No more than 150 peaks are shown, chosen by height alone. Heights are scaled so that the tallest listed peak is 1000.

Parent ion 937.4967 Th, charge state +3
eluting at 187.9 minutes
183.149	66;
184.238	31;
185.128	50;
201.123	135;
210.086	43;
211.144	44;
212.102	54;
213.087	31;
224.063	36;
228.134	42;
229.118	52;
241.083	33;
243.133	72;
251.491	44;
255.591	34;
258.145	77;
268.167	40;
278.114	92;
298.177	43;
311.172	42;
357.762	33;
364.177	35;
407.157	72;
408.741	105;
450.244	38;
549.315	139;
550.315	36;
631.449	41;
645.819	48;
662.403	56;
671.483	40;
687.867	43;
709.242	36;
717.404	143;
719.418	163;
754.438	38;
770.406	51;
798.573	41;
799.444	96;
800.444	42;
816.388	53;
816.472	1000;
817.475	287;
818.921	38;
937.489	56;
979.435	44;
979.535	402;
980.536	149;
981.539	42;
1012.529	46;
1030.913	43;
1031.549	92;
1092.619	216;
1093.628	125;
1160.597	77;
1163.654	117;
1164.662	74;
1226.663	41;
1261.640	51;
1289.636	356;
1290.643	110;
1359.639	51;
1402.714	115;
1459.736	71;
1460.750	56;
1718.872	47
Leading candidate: YNELLRIEEELGSTALYPGIGAFRV, 0.99
PTMs: none
Calculated monoisotopic mass: 2809.4650 Da
Error: +1.1 ppm
Cleavages seen: 14 of 24
Precursor neutral mass: 2809.468 Da
Peak identities:
185.128 int AL
228.134 int GIG
243.133 int EL
258.145 int LGS
268.167 int PGI
278.114 b2
407.157 b3
408.741 y8 2+
549.315 y5
550.315 y5 M+1
662.403 y6
719.418 y7
799.444 y8-NH3
800.444 y8-NH3 M+1
816.472 y8
817.475 y8 M+1
937.489 precursor 3+
979.535 y9
980.536 y9 M+1
981.539 y9 M+2
1031.549 b8
1092.619 y10
1093.628 y10 M+1
1160.597 b9
1163.654 y11
1164.662 y11 M+1
1261.640 a10
1289.636 b10
1290.643 b10 M+1
1402.714 b11
1459.736 b12
1460.750 b12 M+1
1718.872 b15

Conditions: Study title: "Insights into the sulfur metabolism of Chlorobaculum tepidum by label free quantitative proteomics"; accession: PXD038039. Organism(s): Chlorobaculum tepidum TLS. Sample conditions: material: whole cell lysate; time: 40 hours post incubation. The sample was digested using trypsin. Fragmentation type: HCD.